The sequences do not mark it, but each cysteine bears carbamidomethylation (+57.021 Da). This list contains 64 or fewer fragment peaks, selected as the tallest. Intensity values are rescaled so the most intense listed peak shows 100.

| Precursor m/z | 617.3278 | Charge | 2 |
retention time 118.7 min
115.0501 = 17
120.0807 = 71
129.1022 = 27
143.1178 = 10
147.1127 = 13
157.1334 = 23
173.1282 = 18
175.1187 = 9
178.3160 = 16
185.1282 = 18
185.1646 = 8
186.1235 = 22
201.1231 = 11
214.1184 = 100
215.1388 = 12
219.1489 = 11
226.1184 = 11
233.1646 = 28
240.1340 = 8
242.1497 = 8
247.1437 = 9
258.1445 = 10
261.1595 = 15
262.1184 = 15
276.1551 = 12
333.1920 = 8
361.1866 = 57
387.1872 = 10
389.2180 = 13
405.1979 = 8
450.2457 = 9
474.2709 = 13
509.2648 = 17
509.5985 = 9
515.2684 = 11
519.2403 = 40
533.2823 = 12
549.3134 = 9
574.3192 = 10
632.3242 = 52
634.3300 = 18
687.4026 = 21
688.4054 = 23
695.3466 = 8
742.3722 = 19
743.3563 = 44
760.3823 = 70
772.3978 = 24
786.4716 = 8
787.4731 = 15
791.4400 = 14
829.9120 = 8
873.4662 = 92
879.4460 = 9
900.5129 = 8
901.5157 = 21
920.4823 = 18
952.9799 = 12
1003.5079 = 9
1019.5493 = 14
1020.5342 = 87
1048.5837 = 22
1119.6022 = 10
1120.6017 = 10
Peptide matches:
- (carb)-AVFLQLNEEK	90%
Chemical formula: C55H88N14O18 | Monoisotopic mass: 1232.6401 Da | Error: +0.8 ppm | Share of listed intensity explained: 65% | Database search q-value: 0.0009 | Neutral mass: 1232.641 Da | Order not fixed by the main ion series: none
Ions assigned: 115.0501: b1; 120.0807: immonium F; 129.1022: y1-H2O; 147.1127: y1; 186.1235: a2; 214.1184: b2; 219.1489: int VF-CO; 233.1646: int FL-CO; 242.1497: int LQ; 247.1437: int VF; 258.1445: y2-H2O; 261.1595: int FL; 276.1551: y2; 333.1920: a3; 361.1866: b3; 387.1872: y3-H2O; 389.2180: int FLQ; 405.1979: y3; 474.2709: b4; 519.2403: y4; 632.3242: y5; 742.3722: y6-H2O; 743.3563: y6-NH3; 760.3823: y6; 873.4662: y7; 1003.5079: y8-NH3; 1020.5342: y8; 1119.6022: y9; 1120.6017: y9 13C

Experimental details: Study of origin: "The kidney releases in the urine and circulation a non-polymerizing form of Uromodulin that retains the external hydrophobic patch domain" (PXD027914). Immunoprecipitation with anti-THP+EHP antibody; urea denaturation, TCEP reduction, chloroacetamide alkylation, PNGase F deglycosylation, trypsin/LysC or chymotrypsin digestion, C18 cleanup; Orbitrap Fusion Lumos (CID or EThcD) or Exploris 480 with FAIMS. The sample: organism: Homo sapiens; method: Orbitrap Fusion Lumos, trypsin digest, EThcD. enzyme=trypsin. Fragmentation mode: HCD.